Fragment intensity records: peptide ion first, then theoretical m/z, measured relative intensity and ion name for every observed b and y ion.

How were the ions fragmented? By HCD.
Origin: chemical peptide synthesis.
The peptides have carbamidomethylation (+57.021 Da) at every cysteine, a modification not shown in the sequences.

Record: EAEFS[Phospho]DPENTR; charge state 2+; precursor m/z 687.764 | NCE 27
x=175.119 y=10 y1
x=201.087 y=11 b2
x=276.167 y=9 y2
x=330.130 y=18 b3
x=390.210 y=12 y3
x=519.252 y=3 y4
x=523.203 y=5 y8²⁺
x=587.724 y=4 y9²⁺
x=616.305 y=100 y5
x=623.243 y=3 y10²⁺
x=731.332 y=10 y6
x=759.223 y=3 b6
x=898.330 y=27 y7
x=1045.399 y=7 y8

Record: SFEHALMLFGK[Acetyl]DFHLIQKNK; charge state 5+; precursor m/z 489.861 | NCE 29
x=147.113 y=7 y1
x=235.108 y=7 b2
x=261.156 y=20 y2
x=343.169 y=13 b6²⁺
x=372.242 y=2 y6²⁺
x=389.251 y=7 y3
x=438.251 y=9 y10³⁺
x=440.772 y=3 y7²⁺
x=457.258 y=10 y11³⁺
x=501.209 y=7 b4
x=506.281 y=36 y12³⁺
x=514.306 y=18 y8²⁺
x=517.309 y=8 y4
x=543.975 y=3 y13³⁺
x=571.819 y=37 y9²⁺
x=572.246 y=24 b5
x=630.393 y=12 y5
x=656.872 y=18 y10²⁺
x=685.383 y=100 y11²⁺
x=743.477 y=13 y6
x=758.917 y=65 y12²⁺
x=815.459 y=9 y13²⁺
x=816.371 y=33 b7
x=880.536 y=7 y7
x=929.455 y=8 b8
x=1027.605 y=3 y8
x=1142.632 y=3 y9

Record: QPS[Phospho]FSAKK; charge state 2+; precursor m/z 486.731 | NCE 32
x=147.113 y=100 y1
x=226.119 y=6 b2
x=275.208 y=24 y2
x=346.245 y=17 y3
x=422.702 y=5 y7²⁺
x=433.277 y=67 y4
x=580.345 y=19 y5
x=747.344 y=10 y6

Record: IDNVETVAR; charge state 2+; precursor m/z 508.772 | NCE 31
x=175.119 y=27 y1
x=229.118 y=33 b2
x=246.156 y=8 y2
x=343.161 y=37 b3
x=345.224 y=7 y3
x=394.717 y=2 y7²⁺
x=442.230 y=6 b4
x=446.272 y=39 y4
x=575.315 y=100 y5
x=674.383 y=29 y6
x=771.388 y=5 b7
x=788.426 y=58 y7
x=903.453 y=62 y8

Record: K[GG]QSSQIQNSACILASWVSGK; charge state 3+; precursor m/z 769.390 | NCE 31
x=147.113 y=12 y1
x=204.134 y=11 y2
x=291.166 y=38 y3
x=337.167 y=5 b5²⁺
x=371.204 y=18 b2
x=390.235 y=25 y4
x=393.709 y=6 b6²⁺
x=458.236 y=11 b3
x=545.268 y=11 b4
x=558.276 y=18 b9²⁺
x=576.314 y=21 y5
x=593.794 y=8 b10²⁺
x=663.346 y=52 y6
x=673.326 y=43 b5
x=673.810 y=8 b11²⁺
x=734.383 y=73 y7
x=786.410 y=40 b6
x=847.467 y=100 y8
x=914.469 y=25 b7
x=960.551 y=39 y9
x=1120.582 y=47 y10
x=1186.581 y=11 b10
x=1191.619 y=22 y11
x=1278.651 y=14 y12
x=1392.694 y=14 y13